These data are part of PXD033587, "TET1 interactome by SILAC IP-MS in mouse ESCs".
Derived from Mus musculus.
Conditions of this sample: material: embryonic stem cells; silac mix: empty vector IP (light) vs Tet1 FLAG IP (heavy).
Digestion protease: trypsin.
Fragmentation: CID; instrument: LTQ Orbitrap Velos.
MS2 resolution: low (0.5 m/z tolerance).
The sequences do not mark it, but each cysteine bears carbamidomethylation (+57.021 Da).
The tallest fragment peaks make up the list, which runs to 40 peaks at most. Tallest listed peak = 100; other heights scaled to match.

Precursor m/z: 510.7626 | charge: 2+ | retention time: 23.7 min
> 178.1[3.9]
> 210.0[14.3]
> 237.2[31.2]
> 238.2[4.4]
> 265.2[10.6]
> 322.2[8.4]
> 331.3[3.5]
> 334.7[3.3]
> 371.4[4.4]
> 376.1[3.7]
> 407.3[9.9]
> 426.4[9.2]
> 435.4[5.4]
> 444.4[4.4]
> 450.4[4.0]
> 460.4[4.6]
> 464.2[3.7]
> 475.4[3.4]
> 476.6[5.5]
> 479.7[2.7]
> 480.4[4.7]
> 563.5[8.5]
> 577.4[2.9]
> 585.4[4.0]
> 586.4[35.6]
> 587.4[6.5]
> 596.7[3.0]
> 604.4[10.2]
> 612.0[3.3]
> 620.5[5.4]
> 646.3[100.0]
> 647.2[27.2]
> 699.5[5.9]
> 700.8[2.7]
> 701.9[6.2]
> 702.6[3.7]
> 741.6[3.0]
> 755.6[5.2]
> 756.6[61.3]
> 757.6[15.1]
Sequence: TYGICGAIR(+10.01) [99%]
Precursor mass error: +0.9 ppm
Matched intensity: 45%
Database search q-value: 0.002
Observed mass: 1019.511 Da
Order not shown by the fragments: G6-R9
Labelled peaks: 426.4 (y4), 586.4 (y5), 699.5 (y6), 756.6 (y7), 460.4 (y8++), 265.2 (b2), 322.2 (b3), 435.4 (b4), 577.4 (b5-H2O), 237.2 (a2), 407.3 (a4), 587.4 (y5 iso1), 757.6 (y7 iso1)